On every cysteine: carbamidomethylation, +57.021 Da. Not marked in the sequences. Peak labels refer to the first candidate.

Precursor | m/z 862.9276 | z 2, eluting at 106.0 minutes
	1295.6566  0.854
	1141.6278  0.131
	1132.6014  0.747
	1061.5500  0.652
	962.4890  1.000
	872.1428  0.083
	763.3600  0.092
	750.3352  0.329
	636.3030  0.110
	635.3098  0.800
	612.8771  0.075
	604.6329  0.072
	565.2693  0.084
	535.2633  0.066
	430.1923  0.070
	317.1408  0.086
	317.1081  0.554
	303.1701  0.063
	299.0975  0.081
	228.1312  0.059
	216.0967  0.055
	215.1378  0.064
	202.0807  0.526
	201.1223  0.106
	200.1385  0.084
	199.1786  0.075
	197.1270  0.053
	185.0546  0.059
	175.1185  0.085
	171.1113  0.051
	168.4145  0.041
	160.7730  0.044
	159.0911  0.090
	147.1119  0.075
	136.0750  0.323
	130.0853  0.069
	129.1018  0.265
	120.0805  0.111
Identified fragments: 175.12 [y1] | 635.31 [y7] | 750.34 [y8] | 962.49 [y10] | 1061.55 [y11] | 1132.60 [y12] | 1295.66 [y13] | 202.08 [b2] | 317.11 [b3] | 430.19 [b4] | 763.36 [b7] | 185.05 [b2-NH3] | 299.10 [b3-H2O] | 171.11 [int(AV)] | 216.10 [int(AGS)] | 136.08 [Imm-Y]
Assignment: NSDIYAVVLDAGSTGSR - 0.99
Modifications: none | Formula: C72H117N21O28 | Monoisotopic mass: 1723.8377 Da | Matched intensity: 77% | Bonds covered: 9 of 16 | Measured neutral mass: 1723.841 Da

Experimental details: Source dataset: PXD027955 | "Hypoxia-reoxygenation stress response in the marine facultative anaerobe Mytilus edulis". The sample was taken from Mytilus edulis. The sample: material: digestive gland mitochondria; extract: phosphoprotein enrichment; treatment: hypoxia-reoxygenation (10 min anoxia, 15 min reoxygenation). Digested with trypsin. Instrument: Q Exactive.